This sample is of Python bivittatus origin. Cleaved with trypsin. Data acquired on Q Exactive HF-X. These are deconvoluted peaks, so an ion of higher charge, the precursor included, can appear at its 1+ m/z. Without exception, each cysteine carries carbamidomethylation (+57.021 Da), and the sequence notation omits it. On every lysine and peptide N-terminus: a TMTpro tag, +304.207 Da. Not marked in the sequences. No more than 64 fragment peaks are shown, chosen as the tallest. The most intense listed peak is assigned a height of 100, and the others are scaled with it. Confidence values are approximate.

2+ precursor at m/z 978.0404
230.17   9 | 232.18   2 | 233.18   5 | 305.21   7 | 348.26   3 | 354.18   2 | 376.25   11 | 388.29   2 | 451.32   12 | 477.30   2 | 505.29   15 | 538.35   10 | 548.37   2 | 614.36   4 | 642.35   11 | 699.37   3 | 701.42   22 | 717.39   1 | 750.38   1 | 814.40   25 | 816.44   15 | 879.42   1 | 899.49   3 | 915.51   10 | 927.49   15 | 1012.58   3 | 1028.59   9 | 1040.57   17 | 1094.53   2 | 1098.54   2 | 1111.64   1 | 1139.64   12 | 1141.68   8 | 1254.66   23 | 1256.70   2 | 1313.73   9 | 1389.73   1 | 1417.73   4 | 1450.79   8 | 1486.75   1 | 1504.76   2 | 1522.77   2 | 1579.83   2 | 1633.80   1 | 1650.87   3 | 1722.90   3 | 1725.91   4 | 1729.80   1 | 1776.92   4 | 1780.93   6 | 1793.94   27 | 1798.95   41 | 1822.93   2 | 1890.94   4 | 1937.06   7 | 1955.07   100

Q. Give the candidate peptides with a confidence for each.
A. AEHGDILVDYSK
Posterior probability: 0.99

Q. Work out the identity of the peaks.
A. 1955.07: p; 814.40: b5; 1254.66: b9; 701.42: y3; 1040.57: b7; 816.44: y4; 927.49: b6; 505.29: b2; 1139.64: b8; 451.32: y1; 376.25: b1; 642.35: b3; 538.35: y2; 915.51: y5; 1028.59: y6; 1313.73: y9; 1141.68: y7; 1450.79: y10; 305.21: intact tag; 614.36: a3; 1417.73: b10; 699.37: b4; 348.26: a1; 899.49: a6; 1012.58: a7; 1504.76: b11; 477.30: a2; 1579.83: y11; 1256.70: y8; 1389.73: a10; 1486.75: b11-18; 1111.64: a8; 717.39: y10-17(2+)

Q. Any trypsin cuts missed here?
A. Missed cleavages: none.

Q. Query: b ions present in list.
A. b1, b2, b3, b4, b5, b6, b7, b8, b9, b10 and b11.

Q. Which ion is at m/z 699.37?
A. m/z 699.37 = b4; the first 4 residues (AEHG), charge 1+.

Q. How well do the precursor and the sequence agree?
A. Calculated m/z 978.0401 implies an error of +0.3 ppm.